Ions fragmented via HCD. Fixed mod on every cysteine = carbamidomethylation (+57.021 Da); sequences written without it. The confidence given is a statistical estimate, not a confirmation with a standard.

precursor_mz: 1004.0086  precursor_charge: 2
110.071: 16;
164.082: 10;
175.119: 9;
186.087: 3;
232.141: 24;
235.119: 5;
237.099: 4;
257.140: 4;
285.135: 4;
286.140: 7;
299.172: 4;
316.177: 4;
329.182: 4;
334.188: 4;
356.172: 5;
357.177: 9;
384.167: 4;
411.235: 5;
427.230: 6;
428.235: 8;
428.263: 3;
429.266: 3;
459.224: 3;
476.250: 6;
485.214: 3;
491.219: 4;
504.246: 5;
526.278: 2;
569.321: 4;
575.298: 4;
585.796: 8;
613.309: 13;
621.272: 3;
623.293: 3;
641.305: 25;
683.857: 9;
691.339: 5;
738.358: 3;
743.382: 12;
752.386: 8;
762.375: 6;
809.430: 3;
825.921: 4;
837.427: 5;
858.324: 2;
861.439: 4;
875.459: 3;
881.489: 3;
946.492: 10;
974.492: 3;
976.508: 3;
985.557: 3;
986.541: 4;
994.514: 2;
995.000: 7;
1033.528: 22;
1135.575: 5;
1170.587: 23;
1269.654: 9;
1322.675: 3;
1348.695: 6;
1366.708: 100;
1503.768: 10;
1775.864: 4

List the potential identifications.
N[+0.9840]GIAFHPVHGTLATVGSDGR
How sure: near certain

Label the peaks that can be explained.
immonium H at 110.071; y1 at 175.119; y2 at 232.141; int HP at 235.119; int FH-CO at 257.140; int FH at 285.135; b3 at 286.140; a4 at 329.182; int HPV at 334.188; int AFH at 356.172; b4 at 357.177; a5 at 476.250; y5 at 491.219; b5 at 504.246; y12(2+) at 585.796; a6 at 613.309; b6-H2O at 623.293; b6 at 641.305; y14(2+) at 683.857; y7 at 691.339; b7 at 738.358; y15-H2O(2+) at 743.382; y15(2+) at 752.386; y8 at 762.375; a8 at 809.430; y16(2+) at 825.921; b8 at 837.427; y17(2+) at 861.439; y9 at 875.459; y19(2+) at 946.492; b9 at 974.492; y10 at 976.508; prec-H2O(2+) at 995.000; y11 at 1033.528; y12 at 1170.587; y13 at 1269.654; y14-H2O at 1348.695; y14 at 1366.708; y15 at 1503.768; b18 at 1775.864

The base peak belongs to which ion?
m/z 1366.708 is labelled y14, which refers to the last 14 residues (PVHGTLATVGSDGR), charge 1+.

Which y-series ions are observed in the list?
y1, y2, y5, y7, y8, y9, y10, y11, y12, y13, y14, y15, y16, y17 and y19.

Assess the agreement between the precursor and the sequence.
The calculated m/z comes out at 1004.0058, for an error of +2.8 ppm.